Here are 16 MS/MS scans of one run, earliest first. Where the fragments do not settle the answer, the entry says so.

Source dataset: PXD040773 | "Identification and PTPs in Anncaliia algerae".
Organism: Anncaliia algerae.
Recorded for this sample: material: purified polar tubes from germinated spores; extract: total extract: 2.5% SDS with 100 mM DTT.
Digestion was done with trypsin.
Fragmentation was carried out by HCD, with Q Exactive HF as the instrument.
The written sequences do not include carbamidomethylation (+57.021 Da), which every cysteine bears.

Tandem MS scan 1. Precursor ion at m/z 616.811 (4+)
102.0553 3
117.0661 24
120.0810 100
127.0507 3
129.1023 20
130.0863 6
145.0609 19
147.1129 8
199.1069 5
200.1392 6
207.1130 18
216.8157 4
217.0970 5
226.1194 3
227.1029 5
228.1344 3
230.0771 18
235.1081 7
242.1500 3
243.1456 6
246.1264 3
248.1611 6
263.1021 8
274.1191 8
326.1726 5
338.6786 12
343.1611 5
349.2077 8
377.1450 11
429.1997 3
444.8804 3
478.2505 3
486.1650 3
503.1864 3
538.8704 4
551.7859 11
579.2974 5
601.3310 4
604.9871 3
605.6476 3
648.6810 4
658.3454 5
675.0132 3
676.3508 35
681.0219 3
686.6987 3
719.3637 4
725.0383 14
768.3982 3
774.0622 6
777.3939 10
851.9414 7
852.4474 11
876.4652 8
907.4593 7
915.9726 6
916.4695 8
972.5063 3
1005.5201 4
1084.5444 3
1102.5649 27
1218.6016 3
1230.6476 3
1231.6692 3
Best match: GSFN[Deamidated]NLQTENKKPEVTPTETTK, 0.35 or GSFNN[Deamidated]LQTENKKPEVTPTETTK, 0.30 or GSFNNLQTEN[Deamidated]KKPEVTPTETTK, 0.15 or GSFNNLQ[Deamidated]TENKKPEVTPTETTK, 0.10
Source protein: Polar tube protein 2 (H312_03393, A0A059EWU7) | Observed mass: 2463.215 Da
Peaks accounted for, assuming the first:
  147.1129 y1
  248.1611 y2
  349.2077 y3
  478.2505 y4
  579.2974 y5
  676.3508 y6
  338.6786 y6++
  777.3939 y7
  876.4652 y8
  1005.5201 y9
  1102.5649 y10
  551.7859 y10++
  1230.6476 y11
  851.9414 y15++
  915.9726 y16++
  972.5063 y17++
  648.6810 y17+++
  686.6987 y18+++
  725.0383 y19+++
  774.0622 y20+++
  145.0609 b2
  129.1023 y1-H2O
  130.0863 y1-NH3
  658.3454 y6-H2O
  1084.5444 y10-H2O
  907.4593 y16-NH3++
  127.0507 b2-H2O
  274.1191 b3-H2O
  503.1864 b5-H2O
  117.0661 a2
  199.1069 internal TP
  200.1392 internal NL-CO
  207.1130 internal SF-CO
  217.0970 internal SF-H2O
  227.1029 internal PE
  228.1344 internal NL
  230.0771 internal N[Deamidated]N
  235.1081 internal SF
  242.1500 internal LQ
  243.1456 internal NK
  263.1021 internal FN[Deamidated]
  326.1726 internal PEV
  343.1611 internal N[Deamidated]NL
  377.1450 internal FN[Deamidated]N
  429.1997 internal TPTE
  102.0553 E immonium
  120.0810 F immonium
  852.4474 y15++ 13C
  916.4695 y16++ 13C

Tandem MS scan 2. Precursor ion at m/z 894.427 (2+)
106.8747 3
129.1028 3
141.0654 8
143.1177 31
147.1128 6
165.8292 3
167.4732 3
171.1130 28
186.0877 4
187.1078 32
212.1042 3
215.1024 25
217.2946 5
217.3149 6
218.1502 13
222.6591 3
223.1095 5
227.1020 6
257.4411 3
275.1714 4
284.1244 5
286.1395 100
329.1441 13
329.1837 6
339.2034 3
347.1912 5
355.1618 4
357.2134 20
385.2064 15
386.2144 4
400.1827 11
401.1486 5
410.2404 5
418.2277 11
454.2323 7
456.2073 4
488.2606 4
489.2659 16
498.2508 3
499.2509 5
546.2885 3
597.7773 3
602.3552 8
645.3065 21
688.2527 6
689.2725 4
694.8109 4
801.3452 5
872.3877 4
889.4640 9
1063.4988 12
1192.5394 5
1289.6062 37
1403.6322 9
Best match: AVDVNPECTEIAAEAKA, 0.95
Share of listed intensity explained: 72% | Source protein: Uncharacterized protein (H312_03514, A0A059EW76) | Observed mass: 1786.839 Da
Peaks accounted for:
  218.1502 y2
  418.2277 y4
  489.2659 y5
  1063.4988 y10
  1192.5394 y11
  1289.6062 y12
  645.3065 y12++
  1403.6322 y13
  171.1130 b2
  286.1395 b3
  385.2064 b4
  499.2509 b5
  143.1177 a2
  357.2134 a4
  187.1078 internal VD-CO
  212.1042 internal NP
  215.1024 internal VD
  227.1020 internal PE
  329.1441 internal DVN
  329.1837 internal EAK

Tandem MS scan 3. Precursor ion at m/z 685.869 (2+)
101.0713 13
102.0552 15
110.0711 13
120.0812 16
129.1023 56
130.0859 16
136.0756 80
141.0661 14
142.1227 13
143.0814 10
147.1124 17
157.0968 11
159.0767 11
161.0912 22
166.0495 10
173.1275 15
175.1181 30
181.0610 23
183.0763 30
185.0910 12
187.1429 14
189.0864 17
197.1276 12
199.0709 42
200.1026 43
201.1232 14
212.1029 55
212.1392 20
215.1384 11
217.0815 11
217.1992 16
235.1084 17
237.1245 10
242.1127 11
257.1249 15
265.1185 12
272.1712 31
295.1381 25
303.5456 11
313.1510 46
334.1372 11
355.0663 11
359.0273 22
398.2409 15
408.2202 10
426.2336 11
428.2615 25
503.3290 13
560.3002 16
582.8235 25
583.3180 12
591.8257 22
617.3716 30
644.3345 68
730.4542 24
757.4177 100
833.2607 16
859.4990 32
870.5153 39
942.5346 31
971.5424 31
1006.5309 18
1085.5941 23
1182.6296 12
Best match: TSPNTILSEGVPR, 0.99
Share of listed intensity explained: 35% | Source protein: Uncharacterized protein (H312_03514, A0A059EW76) | Observed mass: 1369.723 Da
Peaks accounted for:
  175.1181 y1
  272.1712 y2
  428.2615 y4
  644.3345 y6
  757.4177 y7
  971.5424 y9
  1085.5941 y10
  1182.6296 y11
  591.8257 y11++
  189.0864 b2
  582.8235 y11-H2O++
  583.3180 y11-NH3++
  161.0912 a2
  295.1381 internal PNT-H2O
  313.1510 internal PNT
  426.2336 internal PNTI
  102.0552 E immonium

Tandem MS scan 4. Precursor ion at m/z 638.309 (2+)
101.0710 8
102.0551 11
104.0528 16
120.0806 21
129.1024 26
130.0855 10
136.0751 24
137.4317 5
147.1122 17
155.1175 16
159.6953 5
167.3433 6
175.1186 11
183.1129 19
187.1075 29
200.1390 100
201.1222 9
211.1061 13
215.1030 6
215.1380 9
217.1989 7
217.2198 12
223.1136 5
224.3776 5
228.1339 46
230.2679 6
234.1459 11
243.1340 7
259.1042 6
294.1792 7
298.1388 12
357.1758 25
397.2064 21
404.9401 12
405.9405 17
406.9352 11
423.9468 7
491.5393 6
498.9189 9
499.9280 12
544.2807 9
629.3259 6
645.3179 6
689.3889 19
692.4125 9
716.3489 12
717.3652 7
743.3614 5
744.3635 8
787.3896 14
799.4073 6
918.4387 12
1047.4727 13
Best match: NLEMAATFYSK with an M+1 precursor, 0.99
Share of listed intensity explained: 58% | Source protein: phosphopyruvate hydratase (H312_01500, A0A059F2B4) | Observed mass: 1274.603 Da (M+1 peak)
Peaks accounted for:
  147.1122 y1
  234.1459 y2
  397.2064 y3
  544.2807 y4
  645.3179 y5
  716.3489 y6
  787.3896 y7
  918.4387 y8
  1047.4727 y9
  228.1339 b2
  357.1758 b3
  129.1024 y1-H2O
  130.0855 y1-NH3
  211.1061 b2-NH3
  200.1390 a2
  215.1380 internal LE-CO
  243.1340 internal LE
  102.0551 E immonium
  104.0528 M immonium
  120.0806 F immonium
  136.0751 Y immonium

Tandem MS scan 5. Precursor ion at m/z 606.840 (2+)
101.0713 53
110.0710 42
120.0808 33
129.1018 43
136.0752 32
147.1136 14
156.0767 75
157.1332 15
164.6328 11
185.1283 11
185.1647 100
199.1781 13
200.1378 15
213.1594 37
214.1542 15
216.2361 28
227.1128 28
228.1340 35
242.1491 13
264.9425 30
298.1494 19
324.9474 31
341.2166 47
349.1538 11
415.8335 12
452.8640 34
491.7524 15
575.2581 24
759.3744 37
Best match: IVQLAINYAAH, 0.99
Share of listed intensity explained: 69% | Source protein: Histone H4 (H312_00327, A0A059F5M5) | Observed mass: 1211.665 Da
Peaks accounted for:
  156.0767 y1
  227.1128 y2
  298.1494 y3
  575.2581 y5
  759.3744 y7
  213.1594 b2
  341.2166 b3
  185.1647 a2
  157.1332 internal LA-CO
  185.1283 internal LA
  200.1378 internal VQ-CO
  214.1542 internal QL-CO
  228.1340 internal VQ
  242.1491 internal QL
  101.0713 Q immonium
  110.0710 H immonium
  136.0752 Y immonium

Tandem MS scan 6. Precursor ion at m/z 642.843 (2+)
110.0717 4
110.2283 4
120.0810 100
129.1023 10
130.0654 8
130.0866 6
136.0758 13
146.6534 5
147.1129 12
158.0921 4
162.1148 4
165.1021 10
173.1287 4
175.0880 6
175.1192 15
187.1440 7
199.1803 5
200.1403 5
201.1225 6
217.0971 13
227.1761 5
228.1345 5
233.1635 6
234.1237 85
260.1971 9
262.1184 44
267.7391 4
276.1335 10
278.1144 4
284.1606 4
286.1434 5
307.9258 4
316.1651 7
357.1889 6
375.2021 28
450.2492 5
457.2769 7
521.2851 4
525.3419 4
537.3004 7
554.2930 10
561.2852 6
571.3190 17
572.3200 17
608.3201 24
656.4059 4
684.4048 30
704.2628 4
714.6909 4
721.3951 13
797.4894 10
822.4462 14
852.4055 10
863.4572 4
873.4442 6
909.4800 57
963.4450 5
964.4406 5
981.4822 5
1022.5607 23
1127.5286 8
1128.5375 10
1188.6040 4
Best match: NFISTISAFQR with an M+1 precursor, 0.99
Share of listed intensity explained: 56% | Source protein: AMP-dependent synthetase/ligase domain-containing protein (H312_00407, A0A059F4M4) | Observed mass: 1283.671 Da (M+1 peak)
Peaks accounted for:
  175.1192 y1
  450.2492 y3
  521.2851 y4
  608.3201 y5
  721.3951 y6
  822.4462 y7
  909.4800 y8
  1022.5607 y9
  262.1184 b2
  375.2021 b3
  158.0921 y1-NH3
  357.1889 b3-H2O
  234.1237 a2
  173.1287 internal IS-CO
  201.1225 internal IS
  276.1335 internal FQ
  120.0810 F immonium

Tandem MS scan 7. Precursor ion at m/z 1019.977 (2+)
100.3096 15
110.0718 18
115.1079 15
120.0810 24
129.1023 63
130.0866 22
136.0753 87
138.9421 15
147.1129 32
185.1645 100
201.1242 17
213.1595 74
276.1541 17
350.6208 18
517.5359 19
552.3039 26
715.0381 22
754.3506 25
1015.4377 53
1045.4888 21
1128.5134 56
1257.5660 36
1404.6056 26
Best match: IVYGGGSFELTCSDYLEK with an M+1 precursor, 0.90
Share of listed intensity explained: 77% | Source protein: T-complex protein 1, epsilon subunit (H312_01045, A0A059F2H0) | Observed mass: 2037.939 Da (M+1 peak)
Peaks accounted for:
  147.1129 y1
  276.1541 y2
  552.3039 y4
  754.3506 y6
  1015.4377 y8
  1128.5134 y9
  1257.5660 y10
  213.1595 b2
  129.1023 y1-H2O
  130.0866 y1-NH3
  185.1645 a2
  120.0810 F immonium
  136.0753 Y immonium

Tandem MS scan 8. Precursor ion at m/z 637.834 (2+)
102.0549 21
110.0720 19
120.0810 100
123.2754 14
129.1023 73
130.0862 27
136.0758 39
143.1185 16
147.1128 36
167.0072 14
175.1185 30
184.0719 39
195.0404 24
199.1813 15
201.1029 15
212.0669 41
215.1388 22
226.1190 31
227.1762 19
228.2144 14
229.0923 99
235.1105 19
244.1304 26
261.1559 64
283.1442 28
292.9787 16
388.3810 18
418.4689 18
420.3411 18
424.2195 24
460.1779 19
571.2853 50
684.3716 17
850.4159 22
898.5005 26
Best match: NNFTLLFYNK with an M+1 precursor, 0.99
Share of listed intensity explained: 65% | Source protein: FAD-binding FR-type domain-containing protein (H312_01100, A0A059F356) | Observed mass: 1273.653 Da (M+1 peak)
Peaks accounted for:
  147.1128 y1
  261.1559 y2
  424.2195 y3
  571.2853 y4
  684.3716 y5
  898.5005 y7
  229.0923 b2
  129.1023 y1-H2O
  130.0862 y1-NH3
  244.1304 y2-NH3
  212.0669 b2-NH3
  460.1779 b4-NH3
  199.1813 internal LL-CO
  215.1388 internal TL
  227.1762 internal LL
  120.0810 F immonium
  136.0758 Y immonium

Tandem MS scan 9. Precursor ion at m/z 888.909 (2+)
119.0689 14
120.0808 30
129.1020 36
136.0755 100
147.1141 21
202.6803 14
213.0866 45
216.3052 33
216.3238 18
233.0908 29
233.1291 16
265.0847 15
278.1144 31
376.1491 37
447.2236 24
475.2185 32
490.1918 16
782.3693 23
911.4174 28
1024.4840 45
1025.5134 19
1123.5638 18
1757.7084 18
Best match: YNPDYVIEEASNSFK with an M+1 precursor, 0.99
Share of listed intensity explained: 70% | Source protein: SAC domain-containing protein (H312_01770, A0A059F0J4) | Observed mass: 1775.803 Da (M+1 peak)
Peaks accounted for:
  147.1141 y1
  782.3693 y7
  911.4174 y8
  1024.4840 y9
  1123.5638 y10
  278.1144 b2
  490.1918 b4
  129.1020 y1-H2O
  213.0866 internal PD
  376.1491 internal PDY
  475.2185 internal PDYV
  120.0808 F immonium
  136.0755 Y immonium

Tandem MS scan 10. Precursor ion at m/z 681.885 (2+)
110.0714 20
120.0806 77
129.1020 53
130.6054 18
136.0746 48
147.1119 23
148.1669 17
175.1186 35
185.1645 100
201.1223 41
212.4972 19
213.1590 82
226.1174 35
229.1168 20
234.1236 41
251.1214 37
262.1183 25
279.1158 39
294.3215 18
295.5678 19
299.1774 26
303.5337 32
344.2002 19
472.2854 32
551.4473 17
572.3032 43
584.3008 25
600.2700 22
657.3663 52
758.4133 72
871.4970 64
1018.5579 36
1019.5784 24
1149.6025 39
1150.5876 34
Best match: LVMFLTNAPSIR with an M+1 precursor, 0.99
Share of listed intensity explained: 56% | Source protein: Lysine--tRNA ligase (H312_01264, A0A059F2Q1) | Observed mass: 1361.755 Da (M+1 peak)
Peaks accounted for:
  175.1186 y1
  472.2854 y4
  657.3663 y6
  758.4133 y7
  871.4970 y8
  1018.5579 y9
  1149.6025 y10
  213.1590 b2
  344.2002 b3
  185.1645 a2
  201.1223 internal SI
  251.1214 internal MF-CO
  279.1158 internal MF
  120.0806 F immonium

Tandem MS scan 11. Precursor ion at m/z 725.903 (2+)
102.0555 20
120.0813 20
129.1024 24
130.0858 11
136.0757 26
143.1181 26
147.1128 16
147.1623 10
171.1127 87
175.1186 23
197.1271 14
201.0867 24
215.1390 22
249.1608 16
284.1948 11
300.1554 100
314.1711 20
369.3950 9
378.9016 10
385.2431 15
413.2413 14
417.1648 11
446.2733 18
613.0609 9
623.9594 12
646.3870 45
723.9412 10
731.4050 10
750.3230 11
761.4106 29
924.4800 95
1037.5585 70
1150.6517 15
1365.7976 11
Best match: VAEILYDSISIAR with an M+1 precursor, 0.99
Share of listed intensity explained: 72% | Source protein: Serine hydroxymethyltransferase (H312_01249, A0A059F249) | Observed mass: 1449.791 Da (M+1 peak)
Peaks accounted for:
  175.1186 y1
  446.2733 y4
  646.3870 y6
  761.4106 y7
  924.4800 y8
  1037.5585 y9
  1150.6517 y10
  171.1127 b2
  300.1554 b3
  413.2413 b4
  143.1181 a2
  385.2431 a4
  201.0867 internal AE
  314.1711 internal AEI
  102.0555 E immonium
  136.0757 Y immonium

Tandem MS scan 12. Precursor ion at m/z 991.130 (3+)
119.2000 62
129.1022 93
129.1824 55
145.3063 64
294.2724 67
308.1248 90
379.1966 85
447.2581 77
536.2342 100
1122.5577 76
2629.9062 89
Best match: SYGVEIPTNYSYSCINSPSEYEAVLK with an M+1 precursor, 0.60
Observed mass: 2970.368 Da (M+1 peak)
Peaks accounted for:
  1122.5577 y10
  308.1248 b3
  536.2342 b5
  129.1022 y1-H2O

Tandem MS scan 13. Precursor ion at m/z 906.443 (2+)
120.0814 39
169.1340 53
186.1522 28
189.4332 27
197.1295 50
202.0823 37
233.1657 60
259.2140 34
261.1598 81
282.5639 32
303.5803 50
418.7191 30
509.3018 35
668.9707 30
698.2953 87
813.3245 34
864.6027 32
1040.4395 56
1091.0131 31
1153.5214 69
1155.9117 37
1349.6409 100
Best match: LFNSPVLNLDAYCER with an M+1 precursor, 0.90
Share of listed intensity explained: 64% | Source protein: Uncharacterized protein (H312_01270, A0A059F2P5) | Observed mass: 1810.871 Da (M+1 peak)
Peaks accounted for:
  698.2953 y5
  813.3245 y6
  1040.4395 y8
  1153.5214 y9
  1349.6409 y11
  261.1598 b2
  233.1657 a2
  169.1340 internal PV-CO
  197.1295 internal PV
  202.0823 internal NS
  120.0814 F immonium

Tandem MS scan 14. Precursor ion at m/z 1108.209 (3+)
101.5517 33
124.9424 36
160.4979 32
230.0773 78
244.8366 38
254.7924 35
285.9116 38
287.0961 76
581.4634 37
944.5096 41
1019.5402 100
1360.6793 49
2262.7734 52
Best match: NDGIGFPTGVSINECAAHFTTIPGAEEIYLK with an M+1 precursor, 0.60
Observed mass: 3321.605 Da (M+1 peak)
Peaks accounted for:
  1019.5402 y9
  230.0773 b2
  287.0961 b3

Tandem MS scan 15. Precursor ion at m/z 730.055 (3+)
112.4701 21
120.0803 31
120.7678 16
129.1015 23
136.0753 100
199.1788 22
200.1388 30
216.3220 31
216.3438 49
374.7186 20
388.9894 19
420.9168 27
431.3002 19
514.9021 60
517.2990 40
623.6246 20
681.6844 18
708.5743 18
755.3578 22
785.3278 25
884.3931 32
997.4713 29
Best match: NIQGVNEPLLIIVSDSYADK, 0.60
Observed mass: 2187.143 Da
Peaks accounted for:
  785.3278 y7
  884.3931 y8
  997.4713 y9
  755.3578 b7
  129.1015 y1-H2O
  200.1388 a2
  136.0753 Y immonium

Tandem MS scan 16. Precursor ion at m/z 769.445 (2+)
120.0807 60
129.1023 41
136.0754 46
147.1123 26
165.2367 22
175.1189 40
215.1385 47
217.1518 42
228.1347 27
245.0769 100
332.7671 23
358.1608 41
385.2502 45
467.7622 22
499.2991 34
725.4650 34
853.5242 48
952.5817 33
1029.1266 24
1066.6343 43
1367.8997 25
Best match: DEILNVQLINPLR with an M+1 precursor, 0.99
Share of listed intensity explained: 45% | Source protein: Uncharacterized protein (H312_03273, A0A059EWC0) | Observed mass: 1536.875 Da (M+1 peak)
Peaks accounted for:
  175.1189 y1
  499.2991 y4
  725.4650 y6
  853.5242 y7
  1066.6343 y9
  245.0769 b2
  358.1608 b3
  228.1347 internal LN